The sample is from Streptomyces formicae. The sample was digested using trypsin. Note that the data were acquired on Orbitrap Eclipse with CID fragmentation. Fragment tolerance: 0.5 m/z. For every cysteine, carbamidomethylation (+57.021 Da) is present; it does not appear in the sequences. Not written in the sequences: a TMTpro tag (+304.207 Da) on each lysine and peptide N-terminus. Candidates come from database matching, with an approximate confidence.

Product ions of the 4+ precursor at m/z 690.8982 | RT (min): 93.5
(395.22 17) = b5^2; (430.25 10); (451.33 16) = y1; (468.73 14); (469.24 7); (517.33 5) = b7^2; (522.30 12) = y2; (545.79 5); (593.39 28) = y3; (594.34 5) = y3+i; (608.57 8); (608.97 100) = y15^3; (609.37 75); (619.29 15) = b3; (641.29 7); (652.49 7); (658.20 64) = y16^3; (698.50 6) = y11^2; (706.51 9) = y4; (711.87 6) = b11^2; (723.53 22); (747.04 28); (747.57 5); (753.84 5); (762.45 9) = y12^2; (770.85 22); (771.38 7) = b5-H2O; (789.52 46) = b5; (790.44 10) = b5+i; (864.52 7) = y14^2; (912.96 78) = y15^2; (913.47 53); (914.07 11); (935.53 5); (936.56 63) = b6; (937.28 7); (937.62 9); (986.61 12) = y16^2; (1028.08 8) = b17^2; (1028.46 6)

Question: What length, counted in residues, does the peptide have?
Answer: Peptide length = 21 residues.

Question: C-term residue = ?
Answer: Lysine, K.

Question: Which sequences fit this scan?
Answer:
* LNSAVFPGFQGGPLEHVIAAK	very strong

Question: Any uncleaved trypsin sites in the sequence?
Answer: Zero missed sites.

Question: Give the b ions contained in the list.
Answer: b3, b5, b6, b7, b11 and b17.

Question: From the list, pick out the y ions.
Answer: y1, y2, y3, y4, y11, y12, y14, y15 and y16.

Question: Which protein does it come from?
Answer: Serine hydroxymethyltransferase (glyA, A0A291QG22), residues 250 to 270.